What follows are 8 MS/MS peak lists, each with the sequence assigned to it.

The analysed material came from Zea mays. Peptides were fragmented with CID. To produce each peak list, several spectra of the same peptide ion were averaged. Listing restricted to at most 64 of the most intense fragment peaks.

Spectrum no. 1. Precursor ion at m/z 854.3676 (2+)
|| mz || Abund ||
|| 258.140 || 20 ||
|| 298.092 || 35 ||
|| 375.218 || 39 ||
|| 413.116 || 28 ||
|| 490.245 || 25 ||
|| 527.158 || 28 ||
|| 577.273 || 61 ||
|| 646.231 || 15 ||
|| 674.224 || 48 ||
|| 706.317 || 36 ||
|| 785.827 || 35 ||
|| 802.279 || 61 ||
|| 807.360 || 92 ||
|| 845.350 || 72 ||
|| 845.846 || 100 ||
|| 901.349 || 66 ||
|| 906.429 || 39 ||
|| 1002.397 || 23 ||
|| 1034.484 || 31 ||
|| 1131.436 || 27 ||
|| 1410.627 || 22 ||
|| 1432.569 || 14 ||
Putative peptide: HC[Carbamidomethyl]DNFQVTESDVEK
Assignment confidence: 0.99
Competing matches: none found
Mods: carbamidomethylation on C2
Intensity explained: 100%
Peaks accounted for:
- 845.846: precursor-NH3^2+
- 807.360: y(7)
- 845.350: precursor-H2O^2+
- 901.349: b(7)
- 577.273: y(5)
- 802.279: b(6)
- 674.224: b(5)
- 375.218: y(3)
- 906.429: y(8)
- 706.317: y(6)
- 785.827: y(13)^2+
- 298.092: b(2)
- 1034.484: y(9)
- 527.158: b(4)
- 413.116: b(3)
- 1131.436: b(9)
- 490.245: y(4)
- 1002.397: b(8)
- 1410.627: y(12)
- 258.140: y(2)-H2O
- 646.231: a(5)
- 1432.569: b(12)

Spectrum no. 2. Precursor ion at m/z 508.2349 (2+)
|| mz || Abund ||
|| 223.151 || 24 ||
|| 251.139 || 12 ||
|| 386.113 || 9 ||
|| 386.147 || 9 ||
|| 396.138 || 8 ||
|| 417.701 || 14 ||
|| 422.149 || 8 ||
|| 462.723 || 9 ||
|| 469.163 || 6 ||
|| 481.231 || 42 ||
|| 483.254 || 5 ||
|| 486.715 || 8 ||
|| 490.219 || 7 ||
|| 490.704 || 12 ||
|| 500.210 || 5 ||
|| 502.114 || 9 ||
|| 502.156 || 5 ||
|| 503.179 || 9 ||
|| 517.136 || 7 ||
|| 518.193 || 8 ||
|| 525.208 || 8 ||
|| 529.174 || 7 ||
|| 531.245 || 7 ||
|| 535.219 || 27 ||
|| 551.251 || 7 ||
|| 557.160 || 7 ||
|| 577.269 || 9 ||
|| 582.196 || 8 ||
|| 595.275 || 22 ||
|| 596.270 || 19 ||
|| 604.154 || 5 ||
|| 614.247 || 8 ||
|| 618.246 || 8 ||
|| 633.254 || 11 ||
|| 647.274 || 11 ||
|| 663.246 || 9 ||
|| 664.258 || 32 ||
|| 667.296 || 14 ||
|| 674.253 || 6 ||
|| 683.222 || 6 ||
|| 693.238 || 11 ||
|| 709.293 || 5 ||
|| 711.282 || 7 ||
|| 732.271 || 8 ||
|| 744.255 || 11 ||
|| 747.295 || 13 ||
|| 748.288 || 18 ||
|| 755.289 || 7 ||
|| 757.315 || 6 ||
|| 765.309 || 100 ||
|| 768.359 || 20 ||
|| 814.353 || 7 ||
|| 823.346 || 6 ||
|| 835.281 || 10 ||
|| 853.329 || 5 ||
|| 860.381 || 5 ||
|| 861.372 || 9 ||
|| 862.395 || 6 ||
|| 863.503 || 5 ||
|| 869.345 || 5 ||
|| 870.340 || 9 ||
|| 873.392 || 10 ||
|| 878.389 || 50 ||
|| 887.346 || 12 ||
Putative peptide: HLTENC[Carbamidomethyl]NK
Assignment confidence: 0.99
Competing matches: none found
Mods: carbamidomethylation on C6
Intensity explained: 47%
Peaks accounted for:
- 765.309: y(6)
- 878.389: y(7)
- 481.231: b(4)
- 664.258: y(5)
- 535.219: y(4)
- 223.151: a(2)
- 595.275: b(5)
- 748.288: y(6)-NH3
- 747.295: y(6)-H2O
- 577.269: b(5)-H2O
- 861.372: y(7)-NH3
- 518.193: y(4)-NH3
- 755.289: b(6)
- 860.381: y(7)-H2O
- 869.345: b(7)

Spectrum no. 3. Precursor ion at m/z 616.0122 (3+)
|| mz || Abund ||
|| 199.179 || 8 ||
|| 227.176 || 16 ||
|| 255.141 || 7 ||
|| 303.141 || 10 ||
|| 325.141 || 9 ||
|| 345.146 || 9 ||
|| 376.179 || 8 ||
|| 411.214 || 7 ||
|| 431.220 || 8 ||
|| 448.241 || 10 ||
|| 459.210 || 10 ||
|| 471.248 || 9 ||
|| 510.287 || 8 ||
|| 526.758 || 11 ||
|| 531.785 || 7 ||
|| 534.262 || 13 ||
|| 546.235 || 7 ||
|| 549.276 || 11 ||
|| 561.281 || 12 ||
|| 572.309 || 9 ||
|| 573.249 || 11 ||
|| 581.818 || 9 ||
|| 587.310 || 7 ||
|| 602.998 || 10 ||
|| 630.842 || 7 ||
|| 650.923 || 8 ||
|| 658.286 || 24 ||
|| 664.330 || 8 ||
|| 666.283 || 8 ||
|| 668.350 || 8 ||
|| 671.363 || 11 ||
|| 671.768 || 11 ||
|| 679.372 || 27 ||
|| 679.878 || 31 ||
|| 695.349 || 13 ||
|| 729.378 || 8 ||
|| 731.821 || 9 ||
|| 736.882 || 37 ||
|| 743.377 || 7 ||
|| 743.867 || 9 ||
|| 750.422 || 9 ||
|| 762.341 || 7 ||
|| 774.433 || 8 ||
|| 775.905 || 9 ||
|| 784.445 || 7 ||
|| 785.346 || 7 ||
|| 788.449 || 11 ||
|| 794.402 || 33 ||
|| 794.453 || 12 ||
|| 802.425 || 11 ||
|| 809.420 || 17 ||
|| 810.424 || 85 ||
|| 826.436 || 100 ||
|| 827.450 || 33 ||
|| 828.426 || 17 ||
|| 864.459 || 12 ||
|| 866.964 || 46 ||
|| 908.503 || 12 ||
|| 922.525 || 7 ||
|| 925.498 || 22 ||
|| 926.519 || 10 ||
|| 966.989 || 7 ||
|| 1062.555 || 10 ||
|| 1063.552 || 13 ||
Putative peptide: ILFDPVVHVPTENIPR
Assignment confidence: 0.99
Competing matches: none found
Mods: none
Intensity explained: 55%
Peaks accounted for:
- 826.436: y(7)
- 810.424: y(14)^2+
- 866.964: y(15)^2+
- 736.882: y(13)^2+
- 827.450: b(15)-H2O^2+
- 679.878: y(12)^2+ iso1
- 679.372: y(12)^2+
- 925.498: y(8)
- 809.420: y(7)-NH3
- 227.176: b(2)
- 1063.552: y(9) iso1
- 908.503: y(8)-NH3
- 1062.555: y(9)
- 572.309: y(10)-H2O^2+
- 471.248: b(4)-H2O
- 199.179: a(2)
- 729.378: y(6)
- 376.179: LFD internal
- 255.141: y(2)-NH3
- 630.842: y(11)^2+
- 531.785: y(9)^2+
- 784.445: b(7)
- 411.214: DPVV internal

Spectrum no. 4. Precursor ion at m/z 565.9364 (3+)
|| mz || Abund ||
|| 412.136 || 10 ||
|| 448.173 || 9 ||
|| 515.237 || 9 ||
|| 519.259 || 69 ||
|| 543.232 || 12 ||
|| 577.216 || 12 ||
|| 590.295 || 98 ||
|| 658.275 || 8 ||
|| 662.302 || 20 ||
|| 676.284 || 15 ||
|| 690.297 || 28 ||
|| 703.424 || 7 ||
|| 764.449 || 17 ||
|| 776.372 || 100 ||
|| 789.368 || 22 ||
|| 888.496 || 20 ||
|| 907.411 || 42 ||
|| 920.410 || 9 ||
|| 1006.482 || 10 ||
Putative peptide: IEDAGGFVMWAGTWR
Assignment confidence: 0.90
Competing matches: none found
Mods: none
Intensity explained: 81%
Peaks accounted for:
- 776.372: y(6)
- 590.295: y(5)
- 519.259: y(4)
- 907.411: y(7)
- 690.297: b(7)
- 789.368: b(8)
- 662.302: a(7)
- 543.232: b(6)
- 1006.482: y(8)
- 515.237: a(6)
- 920.410: b(9)

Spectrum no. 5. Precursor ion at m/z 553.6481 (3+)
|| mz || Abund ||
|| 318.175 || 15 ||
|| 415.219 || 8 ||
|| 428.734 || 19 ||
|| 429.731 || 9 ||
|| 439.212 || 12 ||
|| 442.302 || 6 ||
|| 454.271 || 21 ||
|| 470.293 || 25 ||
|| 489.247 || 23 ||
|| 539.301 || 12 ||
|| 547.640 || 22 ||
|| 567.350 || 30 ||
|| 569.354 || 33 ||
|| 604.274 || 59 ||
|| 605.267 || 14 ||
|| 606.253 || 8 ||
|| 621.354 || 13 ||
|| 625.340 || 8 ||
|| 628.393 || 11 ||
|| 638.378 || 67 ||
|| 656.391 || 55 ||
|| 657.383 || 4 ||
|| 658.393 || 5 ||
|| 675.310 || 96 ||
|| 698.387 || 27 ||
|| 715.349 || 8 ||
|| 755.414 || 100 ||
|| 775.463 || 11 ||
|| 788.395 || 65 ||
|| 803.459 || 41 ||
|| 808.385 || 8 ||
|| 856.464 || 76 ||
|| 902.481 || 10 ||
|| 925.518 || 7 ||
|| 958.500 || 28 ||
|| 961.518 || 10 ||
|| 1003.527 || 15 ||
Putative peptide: KLEVVSFTGMLHLGK
Assignment confidence: 0.99
Competing matches: none found
Mods: none
Intensity explained: 61%
Peaks accounted for:
- 755.414: y(7)
- 856.464: y(8)
- 638.378: b(6)-H2O
- 656.391: b(6)
- 803.459: b(7)
- 569.354: b(5)
- 567.350: y(5)
- 698.387: y(6)
- 470.293: b(4)
- 547.640: precursor-H2O^3+
- 454.271: y(4)
- 428.734: y(8)^2+
- 1003.527: y(9)
- 439.212: GMLH internal
- 628.393: a(6)
- 775.463: a(7)
- 961.518: b(9)
- 415.219: EVVS internal
- 442.302: a(4)
- 657.383: b(6) iso1

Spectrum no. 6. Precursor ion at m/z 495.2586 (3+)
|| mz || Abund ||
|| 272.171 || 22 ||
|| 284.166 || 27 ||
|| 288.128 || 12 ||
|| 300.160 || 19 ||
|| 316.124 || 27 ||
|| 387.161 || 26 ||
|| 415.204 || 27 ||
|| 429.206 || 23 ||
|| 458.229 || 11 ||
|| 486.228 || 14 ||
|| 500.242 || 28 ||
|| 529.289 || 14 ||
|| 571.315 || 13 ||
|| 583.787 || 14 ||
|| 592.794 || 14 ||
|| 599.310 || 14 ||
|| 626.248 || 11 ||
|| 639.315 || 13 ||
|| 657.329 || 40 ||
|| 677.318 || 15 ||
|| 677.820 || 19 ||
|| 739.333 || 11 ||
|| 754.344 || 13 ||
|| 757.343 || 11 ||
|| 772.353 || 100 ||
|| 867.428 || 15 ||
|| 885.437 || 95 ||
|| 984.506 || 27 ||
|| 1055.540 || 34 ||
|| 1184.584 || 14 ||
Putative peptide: IWEAVLDELMHK
Assignment confidence: 0.99
Competing matches: none found
Mods: none
Intensity explained: 89%
Peaks accounted for:
- 772.353: y(6)
- 885.437: y(7)
- 657.329: y(5)
- 1055.540: y(9)
- 500.242: b(4)
- 415.204: y(3)
- 316.124: WE internal
- 284.166: y(2)
- 984.506: y(8)
- 387.161: WEA internal
- 429.206: b(3)
- 272.171: a(2)
- 677.820: y(11)-NH3^2+ iso1
- 677.318: y(11)-NH3^2+
- 867.428: y(7)-H2O
- 592.794: y(10)^2+
- 599.310: b(5)
- 486.228: WEAV internal
- 1184.584: y(10)
- 583.787: y(10)-H2O^2+
- 639.315: y(5)-H2O
- 571.315: a(5)
- 754.344: y(6)-H2O
- 288.128: WE-CO internal

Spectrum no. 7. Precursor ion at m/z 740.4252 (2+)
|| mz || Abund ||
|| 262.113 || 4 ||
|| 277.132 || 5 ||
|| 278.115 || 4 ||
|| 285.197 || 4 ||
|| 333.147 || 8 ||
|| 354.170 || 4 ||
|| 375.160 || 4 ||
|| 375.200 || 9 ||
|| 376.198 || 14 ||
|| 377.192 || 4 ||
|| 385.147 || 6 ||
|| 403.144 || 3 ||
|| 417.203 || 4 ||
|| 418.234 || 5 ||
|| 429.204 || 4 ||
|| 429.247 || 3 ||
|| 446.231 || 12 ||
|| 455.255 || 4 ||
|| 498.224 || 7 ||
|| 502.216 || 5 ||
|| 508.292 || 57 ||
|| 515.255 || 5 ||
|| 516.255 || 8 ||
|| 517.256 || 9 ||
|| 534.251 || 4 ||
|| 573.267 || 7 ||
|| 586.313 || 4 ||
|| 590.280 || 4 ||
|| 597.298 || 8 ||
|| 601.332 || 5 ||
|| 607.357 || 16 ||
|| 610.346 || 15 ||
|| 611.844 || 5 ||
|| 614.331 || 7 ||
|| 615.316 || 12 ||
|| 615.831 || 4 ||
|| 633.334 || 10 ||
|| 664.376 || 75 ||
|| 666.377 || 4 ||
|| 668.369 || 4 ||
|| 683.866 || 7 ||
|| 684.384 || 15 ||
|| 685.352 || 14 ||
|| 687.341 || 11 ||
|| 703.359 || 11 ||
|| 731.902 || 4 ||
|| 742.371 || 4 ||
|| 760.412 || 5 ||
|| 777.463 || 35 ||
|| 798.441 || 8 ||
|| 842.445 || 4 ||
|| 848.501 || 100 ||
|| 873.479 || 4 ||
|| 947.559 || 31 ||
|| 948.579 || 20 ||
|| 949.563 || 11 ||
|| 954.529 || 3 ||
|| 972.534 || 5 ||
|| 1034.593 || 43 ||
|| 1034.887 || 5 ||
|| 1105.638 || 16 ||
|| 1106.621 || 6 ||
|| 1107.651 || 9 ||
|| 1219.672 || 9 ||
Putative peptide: IFNASVALGVPVHR
Assignment confidence: 0.99
Competing matches: none found
Mods: none
Intensity explained: 69%
Peaks accounted for:
- 848.501: y(8)
- 664.376: y(6)
- 508.292: y(4)
- 1034.593: y(10)
- 777.463: y(7)
- 947.559: y(9)
- 1105.638: y(11)
- 607.357: y(5)
- 610.346: y(12)^2+
- 685.352: b(7)-H2O
- 615.316: b(6)-NH3
- 446.231: b(4)
- 703.359: b(7)
- 1219.672: y(12)
- 375.200: b(3)
- 798.441: b(8)-H2O
- 333.147: FNA internal
- 614.331: b(6)-H2O
- 683.866: y(13)^2+
- 515.255: b(5)-H2O
- 418.234: a(4)
- 972.534: b(10)
- 601.332: y(12)-H2O^2+
- 731.902: precursor-NH3^2+
- 262.113: FN internal
- 873.479: b(9)
- 429.204: b(4)-NH3
- 954.529: b(10)-H2O

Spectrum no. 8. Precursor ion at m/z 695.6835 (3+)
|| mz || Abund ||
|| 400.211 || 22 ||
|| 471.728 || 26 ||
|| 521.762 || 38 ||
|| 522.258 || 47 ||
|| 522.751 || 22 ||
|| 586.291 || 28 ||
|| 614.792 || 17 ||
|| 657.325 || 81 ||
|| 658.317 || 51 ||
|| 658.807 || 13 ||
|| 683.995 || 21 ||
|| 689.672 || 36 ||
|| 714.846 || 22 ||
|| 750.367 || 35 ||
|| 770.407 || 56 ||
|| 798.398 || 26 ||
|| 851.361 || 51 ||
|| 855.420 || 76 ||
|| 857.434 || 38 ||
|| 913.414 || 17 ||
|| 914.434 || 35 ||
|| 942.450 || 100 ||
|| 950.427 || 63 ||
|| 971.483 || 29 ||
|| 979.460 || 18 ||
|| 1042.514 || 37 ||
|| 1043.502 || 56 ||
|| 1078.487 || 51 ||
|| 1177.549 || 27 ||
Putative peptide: KEAAWAISNATSGGSHEQIK
Assignment confidence: 0.99
Competing matches: none found
Mods: none
Intensity explained: 78%
Peaks accounted for:
- 942.450: y(9)
- 657.325: b(6)
- 855.420: y(8)
- 770.407: b(7)
- 1043.502: y(10)
- 658.317: b(6) iso1
- 522.258: y(10)^2+
- 521.762: b(10)^2+
- 857.434: b(8)
- 1042.514: b(10)
- 689.672: precursor-H2O^3+
- 914.434: y(18)^2+
- 750.367: y(15)^2+
- 971.483: b(9)
- 586.291: b(5)
- 471.728: y(9)^2+
- 798.398: y(7)
- 400.211: b(4)
- 522.751: y(10)^2+ iso1
- 714.846: y(14)^2+
- 614.792: y(12)^2+
- 913.414: b(18)^2+